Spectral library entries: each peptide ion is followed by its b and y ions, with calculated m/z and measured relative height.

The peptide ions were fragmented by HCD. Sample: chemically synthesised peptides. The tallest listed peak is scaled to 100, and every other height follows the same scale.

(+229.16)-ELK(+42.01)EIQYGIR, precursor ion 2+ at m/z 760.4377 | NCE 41
175.119 98 y1
288.203 8 y2
345.224 20 y3
359.213 98 b1
472.297 40 b2
508.288 18 y4
588.329 2 b7++
636.346 10 y5
642.402 57 b3
749.430 31 y6
771.445 100 b4
878.473 11 y7
884.529 26 b5
1012.588 15 b6
1048.579 14 y8
1161.663 23 y9
1175.651 2 b7
1232.672 2 b8

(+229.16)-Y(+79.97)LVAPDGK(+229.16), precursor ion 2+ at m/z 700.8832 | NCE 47
376.276 12 y1
433.297 66 y2
473.200 100 b1
548.324 8 y3
586.284 56 b2
645.377 34 y4
685.352 37 b3
716.414 16 y5
756.389 12 b4
815.482 3 y6
928.567 2 y7
968.469 2 b6

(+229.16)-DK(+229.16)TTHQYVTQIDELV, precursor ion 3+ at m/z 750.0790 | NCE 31
118.086 6 y1
231.170 31 y2
345.197 6 b1
452.779 3 b4++
521.308 23 b5++
585.338 42 b6++
666.869 65 b7++
716.403 100 b8++
766.927 37 b9++
830.957 63 b10++
887.499 18 b11++
945.012 55 b12++
1009.533 55 b13++
1041.609 3 b5
1066.075 2 b14++

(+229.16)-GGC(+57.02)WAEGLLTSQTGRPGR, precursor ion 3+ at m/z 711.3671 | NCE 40
175.119 84 y1
232.140 3 y2
243.151 4 y4++
287.192 9 b1
329.193 35 y3
344.213 6 b2
386.215 5 y7++
429.731 7 y8++
480.254 9 y9++
504.244 50 b3
536.797 6 y10++
542.316 7 y5
621.849 17 y12++
643.363 5 y6
690.323 48 b4
721.889 4 y14++
761.360 40 b5
771.422 8 y7
814.929 5 y15++
858.454 12 y8
890.403 32 b6
894.944 5 y16++
902.454 8 b15++
923.455 6 y17++
947.424 100 b7
959.502 17 y9
1060.508 35 b8
1072.586 9 y10
1173.592 9 b9